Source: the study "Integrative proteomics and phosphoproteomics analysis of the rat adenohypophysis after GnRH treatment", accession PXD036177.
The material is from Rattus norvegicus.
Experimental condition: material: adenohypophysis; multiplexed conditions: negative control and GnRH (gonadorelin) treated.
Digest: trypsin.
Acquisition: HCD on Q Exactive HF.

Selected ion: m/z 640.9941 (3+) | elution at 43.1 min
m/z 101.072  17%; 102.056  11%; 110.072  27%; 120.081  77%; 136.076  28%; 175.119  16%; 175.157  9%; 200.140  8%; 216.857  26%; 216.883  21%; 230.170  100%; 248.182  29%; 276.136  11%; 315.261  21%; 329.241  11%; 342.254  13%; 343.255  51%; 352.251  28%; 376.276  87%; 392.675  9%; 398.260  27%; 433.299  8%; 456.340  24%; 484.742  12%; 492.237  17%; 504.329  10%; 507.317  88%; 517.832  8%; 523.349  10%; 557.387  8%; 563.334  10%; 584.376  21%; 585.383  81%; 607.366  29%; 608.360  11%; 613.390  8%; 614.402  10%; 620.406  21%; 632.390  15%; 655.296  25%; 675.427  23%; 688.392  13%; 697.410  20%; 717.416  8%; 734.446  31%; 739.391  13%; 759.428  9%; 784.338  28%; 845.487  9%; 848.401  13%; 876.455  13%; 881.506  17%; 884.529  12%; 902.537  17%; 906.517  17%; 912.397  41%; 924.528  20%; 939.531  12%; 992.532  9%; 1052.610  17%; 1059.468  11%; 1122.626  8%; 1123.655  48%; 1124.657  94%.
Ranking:
* [TMT6plex]-DM[Oxidation]YEQFQNIMK[TMT6plex]: 99%
PTMs: a TMT 6/10/11-plex tag on the N-terminus, oxidation on M2 and a TMT 6/10/11-plex tag on K11
Formula: C79[13C]8H135N17[15N]2O25S2
Monoisotopic mass: 1919.9527 Da
Explained intensity: 39%
Bond coverage: 9 of 10
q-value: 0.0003
Precursor neutral mass: 1919.960 Da
Peak annotations: 376.276 -> y1 | 507.317 -> y2 | 620.406 -> y3 | 734.446 -> y4 | 492.237 -> b2 | 655.296 -> b3 | 784.338 -> b4 | 912.397 -> b5 | 1059.468 -> b6 | 717.416 -> y4-17 | 848.401 -> b5-64 | 101.072 -> imm(Q) | 102.056 -> imm(E) | 120.081 -> imm(F) | 136.076 -> imm(Y) | 230.170 -> cleaved tag